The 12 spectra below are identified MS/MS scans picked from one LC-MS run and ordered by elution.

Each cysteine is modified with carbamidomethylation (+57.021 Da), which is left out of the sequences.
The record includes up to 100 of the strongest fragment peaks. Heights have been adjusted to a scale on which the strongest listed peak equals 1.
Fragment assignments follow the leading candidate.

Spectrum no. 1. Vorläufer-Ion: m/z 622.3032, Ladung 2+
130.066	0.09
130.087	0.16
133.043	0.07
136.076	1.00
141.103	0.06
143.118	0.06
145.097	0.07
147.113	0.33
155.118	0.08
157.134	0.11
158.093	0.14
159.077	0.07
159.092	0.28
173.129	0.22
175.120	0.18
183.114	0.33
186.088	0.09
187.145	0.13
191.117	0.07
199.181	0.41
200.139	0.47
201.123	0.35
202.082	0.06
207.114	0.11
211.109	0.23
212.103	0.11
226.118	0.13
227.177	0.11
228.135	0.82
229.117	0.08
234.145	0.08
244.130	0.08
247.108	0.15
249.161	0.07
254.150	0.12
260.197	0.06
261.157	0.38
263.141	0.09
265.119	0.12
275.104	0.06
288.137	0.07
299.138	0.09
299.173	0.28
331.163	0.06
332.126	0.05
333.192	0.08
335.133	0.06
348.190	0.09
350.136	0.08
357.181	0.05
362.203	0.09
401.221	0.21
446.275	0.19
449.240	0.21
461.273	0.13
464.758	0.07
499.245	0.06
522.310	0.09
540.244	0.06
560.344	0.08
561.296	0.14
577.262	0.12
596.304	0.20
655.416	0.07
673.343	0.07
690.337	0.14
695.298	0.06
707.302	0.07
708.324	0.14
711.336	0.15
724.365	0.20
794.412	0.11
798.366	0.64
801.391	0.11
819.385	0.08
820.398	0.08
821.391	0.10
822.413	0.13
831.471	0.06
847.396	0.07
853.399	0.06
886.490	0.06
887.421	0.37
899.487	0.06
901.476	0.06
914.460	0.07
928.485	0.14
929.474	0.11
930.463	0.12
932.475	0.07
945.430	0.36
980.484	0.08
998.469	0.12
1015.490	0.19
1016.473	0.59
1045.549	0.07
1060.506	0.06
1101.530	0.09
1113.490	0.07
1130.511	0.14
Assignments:
y1	147.113
y2	261.157
y3	362.203
y4	449.240
y5	596.304
y6	711.336
y7	798.366
y8	945.430
y9	1016.473
y10	1130.511
b2	228.135
b3	299.173
y1-NH3	130.087
y2-NH3	244.130
y9-H2O	998.469
y10-NH3	1113.490
b2-NH3	211.109
a2	200.139
internal-FSD-H2O	332.126
internal-FSD	350.136
Peptide matches: {"LNAFSDFSTNK": 0.99}

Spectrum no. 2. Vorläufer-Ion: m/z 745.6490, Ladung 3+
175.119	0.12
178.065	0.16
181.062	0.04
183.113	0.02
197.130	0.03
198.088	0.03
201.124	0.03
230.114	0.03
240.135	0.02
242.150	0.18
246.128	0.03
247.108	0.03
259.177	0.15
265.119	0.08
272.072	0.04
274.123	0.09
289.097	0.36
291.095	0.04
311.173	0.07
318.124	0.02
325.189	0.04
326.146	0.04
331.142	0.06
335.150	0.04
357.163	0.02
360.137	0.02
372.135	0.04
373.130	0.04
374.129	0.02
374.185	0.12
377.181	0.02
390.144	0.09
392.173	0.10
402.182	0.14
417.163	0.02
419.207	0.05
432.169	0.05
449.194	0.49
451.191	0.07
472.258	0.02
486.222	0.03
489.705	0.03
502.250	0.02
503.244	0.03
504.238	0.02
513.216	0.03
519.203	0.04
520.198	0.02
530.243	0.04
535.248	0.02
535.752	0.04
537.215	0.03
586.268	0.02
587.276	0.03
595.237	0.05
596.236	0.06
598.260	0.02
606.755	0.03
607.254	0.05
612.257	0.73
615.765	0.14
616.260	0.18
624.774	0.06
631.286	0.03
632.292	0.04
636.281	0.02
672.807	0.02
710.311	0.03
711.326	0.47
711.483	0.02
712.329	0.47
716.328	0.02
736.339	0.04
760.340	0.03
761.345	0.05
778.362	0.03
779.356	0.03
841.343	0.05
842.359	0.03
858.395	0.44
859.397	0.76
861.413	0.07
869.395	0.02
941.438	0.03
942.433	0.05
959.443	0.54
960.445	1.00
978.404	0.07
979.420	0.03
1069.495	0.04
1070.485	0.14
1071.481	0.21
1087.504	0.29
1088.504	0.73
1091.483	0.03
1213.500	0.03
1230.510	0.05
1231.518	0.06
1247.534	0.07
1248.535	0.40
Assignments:
y1	175.119
y2	335.150
y3	449.194
y5	710.311
y6	841.343
y7	978.404
y7^2	489.705
y8	1091.483
y2-NH3	318.124
y3-NH3	432.169
a2	265.119
Peptide matches: {"EYTSQNEEYIHMFNNCR": 0.90}

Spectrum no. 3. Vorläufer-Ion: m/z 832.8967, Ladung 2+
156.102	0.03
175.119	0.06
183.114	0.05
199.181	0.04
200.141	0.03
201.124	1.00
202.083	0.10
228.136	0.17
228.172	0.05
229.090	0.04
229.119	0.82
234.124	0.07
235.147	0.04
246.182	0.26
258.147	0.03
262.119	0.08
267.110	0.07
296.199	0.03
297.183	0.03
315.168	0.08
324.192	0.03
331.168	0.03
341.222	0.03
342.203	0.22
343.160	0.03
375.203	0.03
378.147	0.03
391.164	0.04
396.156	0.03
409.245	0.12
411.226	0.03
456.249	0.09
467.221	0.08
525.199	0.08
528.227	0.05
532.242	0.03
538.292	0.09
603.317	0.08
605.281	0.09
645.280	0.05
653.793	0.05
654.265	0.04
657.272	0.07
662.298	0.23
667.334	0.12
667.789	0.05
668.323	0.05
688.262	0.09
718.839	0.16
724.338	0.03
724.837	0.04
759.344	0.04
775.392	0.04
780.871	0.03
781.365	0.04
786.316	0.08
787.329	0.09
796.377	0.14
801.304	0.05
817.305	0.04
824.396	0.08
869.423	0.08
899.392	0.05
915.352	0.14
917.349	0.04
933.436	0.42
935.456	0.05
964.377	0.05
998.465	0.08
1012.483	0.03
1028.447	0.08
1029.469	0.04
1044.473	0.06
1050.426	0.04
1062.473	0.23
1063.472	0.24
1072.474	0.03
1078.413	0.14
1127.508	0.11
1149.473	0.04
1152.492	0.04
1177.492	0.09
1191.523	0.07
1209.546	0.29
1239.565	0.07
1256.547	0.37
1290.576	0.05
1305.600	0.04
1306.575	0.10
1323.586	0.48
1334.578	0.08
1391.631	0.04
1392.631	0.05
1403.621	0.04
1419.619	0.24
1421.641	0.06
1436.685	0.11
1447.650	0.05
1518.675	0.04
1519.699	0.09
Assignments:
y2	246.182
y3	409.245
y4	538.292
y5	667.334
y6	796.377
y7	933.436
y7^2	467.221
y8	1062.473
y9	1209.546
y9^2	605.281
y10	1323.586
y10^2	662.298
y11	1436.685
y11^2	718.839
y12^2	775.392
b2	229.119
b3	342.203
b4	456.249
b5	603.317
b7	869.423
b8	998.465
b9	1127.508
b10	1256.547
b11	1419.619
b12	1518.675
y2-H2O	228.172
y8-H2O	1044.473
y9-H2O	1191.523
y10-H2O	1305.600
y10-NH3	1306.575
y10-NH3^2	653.793
b3-H2O	324.192
a2	201.124
p-NH3^2	824.396
internal-IN-CO	200.141
internal-IN	228.136
internal-NF-CO	234.124
internal-NF	262.119
internal-EH	267.110
internal-LIN	341.222
internal-INF	375.203
internal-NFE	391.164
internal-EHE	396.156
internal-EHEE	525.199
internal-NFEH	528.227
y8 13C	1063.472
Peptide matches: {"DLINFEHEEEYVK": 0.99}

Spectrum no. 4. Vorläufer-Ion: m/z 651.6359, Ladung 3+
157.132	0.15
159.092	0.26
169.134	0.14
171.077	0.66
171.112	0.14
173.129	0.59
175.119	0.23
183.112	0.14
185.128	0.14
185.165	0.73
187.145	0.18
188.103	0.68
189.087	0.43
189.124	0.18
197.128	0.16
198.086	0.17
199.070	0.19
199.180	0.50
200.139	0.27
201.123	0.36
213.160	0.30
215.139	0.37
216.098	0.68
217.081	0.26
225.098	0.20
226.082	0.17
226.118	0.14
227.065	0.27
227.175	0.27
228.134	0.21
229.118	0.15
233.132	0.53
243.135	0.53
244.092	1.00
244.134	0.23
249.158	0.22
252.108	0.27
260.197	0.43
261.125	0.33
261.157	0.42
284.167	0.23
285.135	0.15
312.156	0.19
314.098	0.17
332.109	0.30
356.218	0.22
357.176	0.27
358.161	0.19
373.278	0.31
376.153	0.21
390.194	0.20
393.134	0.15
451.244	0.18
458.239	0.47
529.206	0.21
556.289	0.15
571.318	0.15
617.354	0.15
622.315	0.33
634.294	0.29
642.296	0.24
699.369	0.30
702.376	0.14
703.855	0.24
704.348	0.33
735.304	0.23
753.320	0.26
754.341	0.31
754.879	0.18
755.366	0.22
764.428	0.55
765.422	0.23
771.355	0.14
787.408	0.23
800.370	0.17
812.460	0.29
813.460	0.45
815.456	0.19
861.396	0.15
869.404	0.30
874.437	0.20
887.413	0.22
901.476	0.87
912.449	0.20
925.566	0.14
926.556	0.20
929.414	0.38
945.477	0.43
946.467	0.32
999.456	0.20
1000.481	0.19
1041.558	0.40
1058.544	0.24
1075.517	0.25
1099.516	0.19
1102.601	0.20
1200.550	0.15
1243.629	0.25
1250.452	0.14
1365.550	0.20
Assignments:
y2	260.197
y3	373.278
y3^2	187.145
y5	617.354
y6	764.428
y7	901.476
y7^2	451.244
y10	1243.629
y10^2	622.315
y11^2	703.855
y14^2	869.404
b2	216.098
y9-NH3^2	556.289
b2-H2O	198.086
b2-NH3	199.070
b3-NH3	314.098
a2	188.103
internal-TDD	332.109
internal-EDI	358.161
internal-HFED	529.206
Peptide matches: {"NTDDTYDNIHFEDILK": 0.99}

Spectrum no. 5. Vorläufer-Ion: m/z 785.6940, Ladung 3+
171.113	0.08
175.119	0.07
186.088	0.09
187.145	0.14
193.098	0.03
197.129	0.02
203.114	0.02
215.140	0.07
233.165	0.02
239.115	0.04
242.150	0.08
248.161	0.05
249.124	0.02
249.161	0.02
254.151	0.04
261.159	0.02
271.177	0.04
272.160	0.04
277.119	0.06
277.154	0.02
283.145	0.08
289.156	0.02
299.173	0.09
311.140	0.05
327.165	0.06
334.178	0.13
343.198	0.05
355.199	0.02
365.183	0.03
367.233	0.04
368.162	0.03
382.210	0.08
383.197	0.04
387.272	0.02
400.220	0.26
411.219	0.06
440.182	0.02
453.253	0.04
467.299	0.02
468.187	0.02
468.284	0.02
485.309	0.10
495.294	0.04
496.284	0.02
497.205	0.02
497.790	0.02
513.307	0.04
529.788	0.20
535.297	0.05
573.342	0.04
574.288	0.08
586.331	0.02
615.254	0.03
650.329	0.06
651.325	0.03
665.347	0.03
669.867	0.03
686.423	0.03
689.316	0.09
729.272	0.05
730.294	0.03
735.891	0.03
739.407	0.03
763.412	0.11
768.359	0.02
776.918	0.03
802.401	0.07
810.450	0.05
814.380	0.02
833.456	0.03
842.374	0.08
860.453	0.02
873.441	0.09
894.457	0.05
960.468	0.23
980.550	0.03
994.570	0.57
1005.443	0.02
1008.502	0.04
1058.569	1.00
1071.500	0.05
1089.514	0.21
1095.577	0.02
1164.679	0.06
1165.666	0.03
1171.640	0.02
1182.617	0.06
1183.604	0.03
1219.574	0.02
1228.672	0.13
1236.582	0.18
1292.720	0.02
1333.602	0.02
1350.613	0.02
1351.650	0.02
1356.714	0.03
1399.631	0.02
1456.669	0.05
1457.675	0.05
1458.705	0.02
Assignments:
y1	175.119
y4	535.297
y5	650.329
y6	763.412
y6^2	382.210
y7	894.457
y8	1008.502
y10	1236.582
y11	1350.613
b2	239.115
b4	468.187
b5	615.254
b7	842.374
b8	1005.443
y10-NH3	1219.574
y11-NH3	1333.602
Peptide matches: {"THDNFNLYNNNNMLDNFVR": 0.90}
Likely also present: LGYFESAIDYYTK, charge 2, m/z 785.38; its peaks: b2 171.113, y2 248.161, b3 334.178, y4 574.288, y5 689.316, b7 768.359, y6 802.401, y7 873.441, y8 960.468, y9 1089.514, y12 1456.669

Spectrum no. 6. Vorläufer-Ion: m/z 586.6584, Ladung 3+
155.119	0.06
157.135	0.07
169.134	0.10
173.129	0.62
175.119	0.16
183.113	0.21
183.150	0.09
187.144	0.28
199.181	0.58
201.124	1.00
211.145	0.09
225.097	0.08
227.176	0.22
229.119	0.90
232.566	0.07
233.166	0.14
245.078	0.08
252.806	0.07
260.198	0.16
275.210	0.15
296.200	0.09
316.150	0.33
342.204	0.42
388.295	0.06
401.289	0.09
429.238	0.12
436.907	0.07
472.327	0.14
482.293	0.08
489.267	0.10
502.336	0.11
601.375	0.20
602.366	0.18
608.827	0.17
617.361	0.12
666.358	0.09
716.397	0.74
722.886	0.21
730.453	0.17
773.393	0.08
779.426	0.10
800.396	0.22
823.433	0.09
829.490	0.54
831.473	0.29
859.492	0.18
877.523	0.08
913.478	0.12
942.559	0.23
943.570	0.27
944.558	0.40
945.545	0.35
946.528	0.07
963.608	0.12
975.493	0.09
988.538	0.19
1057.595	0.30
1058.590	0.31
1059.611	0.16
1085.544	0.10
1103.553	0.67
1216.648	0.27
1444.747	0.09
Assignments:
y2	275.210
y3	388.295
y4	502.336
y5	617.361
y6	730.453
y7	859.492
y8	988.538
y9	1103.553
y10	1216.648
y10^2	608.827
y12	1444.747
y12^2	722.886
y13^2	779.426
b2	201.124
b4	429.238
y9-H2O	1085.544
b2-H2O	183.113
b3-H2O	296.200
a2	173.129
internal-SID	316.150
internal-IDL	342.204
Peptide matches: {"LSIDLLDEELDNLKK": 0.99}

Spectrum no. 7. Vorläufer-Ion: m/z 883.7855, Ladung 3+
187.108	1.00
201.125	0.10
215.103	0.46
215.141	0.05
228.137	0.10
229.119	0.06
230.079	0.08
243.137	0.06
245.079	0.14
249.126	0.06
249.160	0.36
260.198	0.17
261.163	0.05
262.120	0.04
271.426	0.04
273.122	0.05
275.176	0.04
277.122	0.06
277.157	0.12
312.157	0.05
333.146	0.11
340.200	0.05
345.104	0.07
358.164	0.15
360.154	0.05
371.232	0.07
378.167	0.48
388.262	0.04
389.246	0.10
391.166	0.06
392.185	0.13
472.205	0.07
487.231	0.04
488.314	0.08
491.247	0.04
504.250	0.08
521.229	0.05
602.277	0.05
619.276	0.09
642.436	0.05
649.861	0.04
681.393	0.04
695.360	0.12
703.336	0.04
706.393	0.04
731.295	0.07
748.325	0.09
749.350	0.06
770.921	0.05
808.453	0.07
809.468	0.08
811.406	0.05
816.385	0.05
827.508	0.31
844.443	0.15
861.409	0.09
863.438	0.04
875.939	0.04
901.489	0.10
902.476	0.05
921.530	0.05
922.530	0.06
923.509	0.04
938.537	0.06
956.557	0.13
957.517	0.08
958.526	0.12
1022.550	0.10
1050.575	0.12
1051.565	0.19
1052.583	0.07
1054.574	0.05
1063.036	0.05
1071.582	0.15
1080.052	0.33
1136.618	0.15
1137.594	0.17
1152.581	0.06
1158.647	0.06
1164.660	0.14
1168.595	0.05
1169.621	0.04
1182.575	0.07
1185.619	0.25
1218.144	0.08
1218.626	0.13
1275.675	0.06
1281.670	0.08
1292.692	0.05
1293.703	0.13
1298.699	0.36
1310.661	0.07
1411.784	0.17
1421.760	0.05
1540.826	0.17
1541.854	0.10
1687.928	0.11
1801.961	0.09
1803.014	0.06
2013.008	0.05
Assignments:
y2	260.198
y3	389.246
y4	488.314
y7	827.508
y8	956.557
y9	1071.582
y10	1185.619
y11	1298.699
y11^2	649.861
y12	1411.784
y12^2	706.393
y13	1540.826
y13^2	770.921
y14	1687.928
y14^2	844.443
y15	1801.961
y15^2	901.489
y17^2	1022.550
y18^2	1080.052
y19^2	1136.618
y20^2	1218.144
b2	215.103
b3	378.167
b4	491.247
y3-H2O	371.232
y8-H2O	938.537
y10-NH3	1168.595
y11-NH3	1281.670
b3-H2O	360.154
a2	187.108
internal-ID-CO	201.125
internal-EL-CO	215.141
internal-LN	228.137
internal-ID	229.119
internal-ND	230.079
internal-EL	243.137
internal-DE	245.079
internal-FE-CO	249.126
internal-YI-CO	249.160
internal-NF	262.120
internal-FE	277.122
internal-YI	277.157
internal-PNK	340.200
internal-IDE	358.164
internal-NFE	391.166
internal-YID	392.185
internal-DELN	472.205
internal-ELNF	504.250
internal-YIDE	521.229
internal-PNKVEL	681.393
Peptide matches: {"DVYIDELNFEILNDEPNKVELK": 0.99}

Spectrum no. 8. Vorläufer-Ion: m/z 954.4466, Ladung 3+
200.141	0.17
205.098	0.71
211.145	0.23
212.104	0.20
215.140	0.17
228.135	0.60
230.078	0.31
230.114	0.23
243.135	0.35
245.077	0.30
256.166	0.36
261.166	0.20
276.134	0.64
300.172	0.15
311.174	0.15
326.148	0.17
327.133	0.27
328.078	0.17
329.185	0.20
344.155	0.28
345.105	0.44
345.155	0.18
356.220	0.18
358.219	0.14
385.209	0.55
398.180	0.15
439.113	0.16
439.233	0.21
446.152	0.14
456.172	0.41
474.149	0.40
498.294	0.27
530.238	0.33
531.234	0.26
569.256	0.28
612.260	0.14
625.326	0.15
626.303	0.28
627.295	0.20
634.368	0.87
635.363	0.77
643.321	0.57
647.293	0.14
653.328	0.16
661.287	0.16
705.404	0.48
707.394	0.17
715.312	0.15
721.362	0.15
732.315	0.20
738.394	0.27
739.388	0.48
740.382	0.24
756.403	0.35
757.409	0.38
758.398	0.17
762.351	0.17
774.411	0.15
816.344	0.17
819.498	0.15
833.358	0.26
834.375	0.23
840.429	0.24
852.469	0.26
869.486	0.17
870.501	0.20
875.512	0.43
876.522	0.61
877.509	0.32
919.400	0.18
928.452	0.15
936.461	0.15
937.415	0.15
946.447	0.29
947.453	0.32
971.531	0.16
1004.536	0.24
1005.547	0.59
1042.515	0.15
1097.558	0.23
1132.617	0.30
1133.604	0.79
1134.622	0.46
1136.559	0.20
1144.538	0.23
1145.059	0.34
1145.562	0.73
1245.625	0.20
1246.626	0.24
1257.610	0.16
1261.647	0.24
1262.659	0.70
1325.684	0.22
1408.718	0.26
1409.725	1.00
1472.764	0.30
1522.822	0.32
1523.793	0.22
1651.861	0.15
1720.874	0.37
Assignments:
y8	869.486
y10	1097.558
y12	1325.684
y13	1472.764
y15	1720.874
y20^2	1145.059
b2	230.078
b3	345.105
b4	474.149
y8-NH3	852.469
y20-NH3^2	1136.559
b3-NH3	328.078
a4	446.152
y20^2 13C	1145.562
Peptide matches: {"DNDEVPNDEITFFDINNSINHLTGK": 0.90}
Likely also present: AALELFEQEGLAPYLSR, charge 2, m/z 954.00; its peaks: b3 256.166, b4 385.209, b5 498.294, y10 1133.604

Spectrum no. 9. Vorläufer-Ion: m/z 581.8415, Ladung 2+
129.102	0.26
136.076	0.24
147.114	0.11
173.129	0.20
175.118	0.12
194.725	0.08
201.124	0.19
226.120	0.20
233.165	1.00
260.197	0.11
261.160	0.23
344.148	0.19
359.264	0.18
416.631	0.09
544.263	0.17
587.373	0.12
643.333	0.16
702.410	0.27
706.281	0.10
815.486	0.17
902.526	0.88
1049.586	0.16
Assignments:
y1	147.114
y2	260.197
y3	359.264
y5	587.373
y6	702.410
y7	815.486
y8	902.526
y9	1049.586
b2	261.160
y1-H2O	129.102
a2	233.165
internal-SI-CO	173.129
internal-SI	201.124
internal-DLD	344.148
Peptide matches: {"LFSIDLDVLK": 0.99}

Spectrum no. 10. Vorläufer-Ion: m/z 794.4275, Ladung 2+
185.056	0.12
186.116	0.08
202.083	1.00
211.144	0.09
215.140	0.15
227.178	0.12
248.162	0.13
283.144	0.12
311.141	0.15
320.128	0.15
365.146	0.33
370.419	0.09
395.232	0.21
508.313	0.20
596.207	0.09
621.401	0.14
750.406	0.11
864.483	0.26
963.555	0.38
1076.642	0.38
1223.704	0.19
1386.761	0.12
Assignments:
y2	248.162
y3	395.232
y4	508.313
y5	621.401
y7	864.483
y8	963.555
y9	1076.642
y10	1223.704
y11	1386.761
b2	202.083
b3	365.146
b2-NH3	185.056
internal-LL	227.178
internal-YF-CO	283.144
internal-YF	311.141
Peptide matches: {"SNYFIVNELLFTK": 0.99}

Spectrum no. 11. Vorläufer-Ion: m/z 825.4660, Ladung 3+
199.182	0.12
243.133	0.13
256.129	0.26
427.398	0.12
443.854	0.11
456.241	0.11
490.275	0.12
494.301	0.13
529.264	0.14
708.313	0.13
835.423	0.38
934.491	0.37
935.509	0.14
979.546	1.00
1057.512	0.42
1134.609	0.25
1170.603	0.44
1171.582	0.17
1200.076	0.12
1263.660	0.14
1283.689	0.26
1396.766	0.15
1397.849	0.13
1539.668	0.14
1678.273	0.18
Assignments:
y4	494.301
y9	979.546
y9^2	490.275
b9	1057.512
b9^2	529.264
b10	1170.603
b11	1283.689
b12	1396.766
b17^2	934.491
internal-EL	243.133
Peptide matches: {"KLNETNIDELLLVPTSSIFSLK": 0.90}

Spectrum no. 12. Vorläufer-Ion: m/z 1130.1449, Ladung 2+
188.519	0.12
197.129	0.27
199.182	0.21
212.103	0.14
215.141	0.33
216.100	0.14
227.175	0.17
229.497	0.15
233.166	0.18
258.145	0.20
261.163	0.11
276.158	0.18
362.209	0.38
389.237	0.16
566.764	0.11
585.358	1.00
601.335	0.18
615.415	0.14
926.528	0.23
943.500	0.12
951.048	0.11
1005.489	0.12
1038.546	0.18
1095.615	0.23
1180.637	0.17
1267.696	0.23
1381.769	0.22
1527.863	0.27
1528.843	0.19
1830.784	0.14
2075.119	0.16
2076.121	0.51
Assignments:
y2	276.158
y3	389.237
y5	585.358
y8	926.528
y11	1267.696
y13	1527.863
b2	215.141
b3	362.209
y2-H2O	258.145
b2-H2O	197.129
b6-H2O	601.335
Peptide matches: {"TLFIGSIFINNINQVPVIEK": 0.90}

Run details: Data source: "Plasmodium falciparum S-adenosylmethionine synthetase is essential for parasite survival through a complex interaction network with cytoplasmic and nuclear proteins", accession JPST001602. Conditions of this sample: organism: Plasmodium falciparum; strain: NF54; extract: streptavidin pull-down of biotinylated proteins; method: nanoLC-MS/MS Orbitrap Exploris 480 DDA positive mode. Proteins were digested with trypsin. Fragmentation technique: HCD.